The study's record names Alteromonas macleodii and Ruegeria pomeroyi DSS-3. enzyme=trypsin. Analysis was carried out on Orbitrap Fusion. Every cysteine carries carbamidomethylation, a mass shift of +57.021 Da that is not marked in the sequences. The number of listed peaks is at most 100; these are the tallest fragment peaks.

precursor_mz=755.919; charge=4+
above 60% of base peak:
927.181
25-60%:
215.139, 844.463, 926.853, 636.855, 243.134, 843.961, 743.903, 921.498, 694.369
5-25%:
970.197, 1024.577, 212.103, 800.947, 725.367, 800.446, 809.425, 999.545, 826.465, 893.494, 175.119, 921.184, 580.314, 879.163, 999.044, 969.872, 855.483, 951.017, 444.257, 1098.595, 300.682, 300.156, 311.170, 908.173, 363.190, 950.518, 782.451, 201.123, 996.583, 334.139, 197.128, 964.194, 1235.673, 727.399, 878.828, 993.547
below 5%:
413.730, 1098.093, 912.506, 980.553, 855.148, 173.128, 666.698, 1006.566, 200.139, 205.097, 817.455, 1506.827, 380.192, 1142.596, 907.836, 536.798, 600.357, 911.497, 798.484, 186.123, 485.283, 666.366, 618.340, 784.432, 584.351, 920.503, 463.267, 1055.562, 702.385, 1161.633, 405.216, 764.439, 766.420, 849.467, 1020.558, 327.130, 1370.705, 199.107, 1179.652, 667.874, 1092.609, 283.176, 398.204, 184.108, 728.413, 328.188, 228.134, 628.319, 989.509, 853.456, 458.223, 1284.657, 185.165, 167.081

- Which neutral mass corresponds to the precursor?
  3019.647 Da [(m/z − 1.00728) × 4].

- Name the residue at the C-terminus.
  Arginine, i.e. R.

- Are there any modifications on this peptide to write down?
  None to report.

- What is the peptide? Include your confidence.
    LEGSAIRVPTPNVSLVDLSFVPERPATR, 0.99

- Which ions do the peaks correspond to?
  internal SL-28 = 173.128, y1 = 175.119, internal PN-28 = 184.108, internal VP = 197.128, internal PT = 199.107, internal SL = 201.123, internal PN = 212.103, a2 = 215.139, b2 = 243.134, b3 = 300.156, y5^2+ = 300.682, internal PNV = 311.170, internal LVD = 328.188, internal PNVS = 398.204, y7-17^2+ = 405.216, y7^2+ = 413.730, y4 = 444.257, b5 = 458.223, y8^2+ = 463.267, y9^2+ = 536.798, y10^2+ = 580.314, y5 = 600.357, b12^2+ = 618.340, y11^2+ = 636.855, y18^3+ = 666.366, y18^3+ isotope = 666.698, b13^2+ = 667.874, y12^2+ = 694.369, b14-18^2+ = 702.385, y13^2+ = 743.903, y14^2+ = 800.446, y14^2+ isotope = 800.947, y7-17 = 809.425, y15^2+ = 843.961, y15^2+ isotope = 844.463, y23^3+ = 855.148, y23^3+ isotope = 855.483, y24^3+ = 878.828, y24^3+ isotope = 879.163, y16^2+ = 893.494, y25^3+ = 907.836, y25^3+ isotope = 908.173, y26^3+ = 926.853, y26^3+ isotope = 927.181, y17^2+ = 950.518, y17^2+ isotope = 951.017, a10 = 996.583, y18^2+ = 999.044, y18^2+ isotope = 999.545, b10-18 = 1006.566, b10 = 1024.577, y9-17 = 1055.562, y10-17 = 1142.596, b12 = 1235.673, y12-17 = 1370.705
Further peaks fit a co-eluting peptide: FGELLDELAAGKVPVPGPQNGR (3+, m/z 755.41): b2 = 205.097, b3 = 334.139, y6 = 628.319, y7 = 725.367, y10 = 1020.558